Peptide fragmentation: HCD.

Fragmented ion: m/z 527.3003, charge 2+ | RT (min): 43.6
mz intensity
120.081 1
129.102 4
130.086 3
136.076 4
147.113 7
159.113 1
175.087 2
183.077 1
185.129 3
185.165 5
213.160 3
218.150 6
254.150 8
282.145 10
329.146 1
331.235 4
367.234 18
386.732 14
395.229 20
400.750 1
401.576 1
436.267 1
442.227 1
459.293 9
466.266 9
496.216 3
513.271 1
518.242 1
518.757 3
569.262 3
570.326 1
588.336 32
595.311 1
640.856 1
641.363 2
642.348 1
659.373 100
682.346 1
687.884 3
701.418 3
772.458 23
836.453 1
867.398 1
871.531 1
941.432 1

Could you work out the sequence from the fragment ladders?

The neutral mass is 1052.586 Da for the 2+ precursor at m/z 527.3003.

For the y series, read from the C-terminus and start from water plus a proton (19.018):
y1 147.113: +128.095 = K
y2 218.150: +71.037 = A
y3 331.235: +113.085 = L/I
y4 459.293: +128.058 = Q
y5 588.336: +129.043 = E
y6 659.373: +71.037 = A
y7 772.458: +113.085 = L/I
y8 871.531: +99.073 = V
Final y -> MH+: 182.06 = a stretch of undetermined residues

b ions: N-terminus first, starting mass one proton (1.007):
b? 183.077: +182.070 = a stretch of undetermined residues
b? 282.145: +99.068 = V
b? 395.229: +113.084 = L/I
b? 466.266: +71.037 = A
b? 595.311: +129.045 = E
b? 836.453: +241.142 = perhaps L/I + Q (order unknown)
The whole peptide (MH+ - H2O) lies 199.13 above the last b ion, matching perhaps A + K (order unknown)

These steps get as far as <182.070>VLAEQLAK, leaving the gaps open. L stands for leucine or isoleucine, which have the same mass.

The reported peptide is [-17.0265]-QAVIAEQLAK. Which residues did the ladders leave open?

[-17.0265]-QA accounts for the 182.070 gap (calc. 182.069).
Whole peptide: calculated 1052.587 Da, measured 1052.586.

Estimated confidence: 99%
Assigned peaks:
y1: 147.113
y2: 218.150
y3: 331.235
y4: 459.293
y5: 588.336
y6: 659.373
y7: 772.458
y7²⁺: 386.732
y8: 871.531
y8²⁺: 436.267
b2: 183.077
b3: 282.145
b4: 395.229
b5: 466.266
b6: 595.311
b8: 836.453
y1-H2O: 129.102
y1-NH3: 130.086
y5-H2O: 570.326
y6-H2O: 641.363
y6-NH3: 642.348
a3: 254.150
a4: 367.234
int(IA): 185.129
int(VI-CO): 185.165
int(VI): 213.160
int(AEQ): 329.146
int(IAEQ): 442.227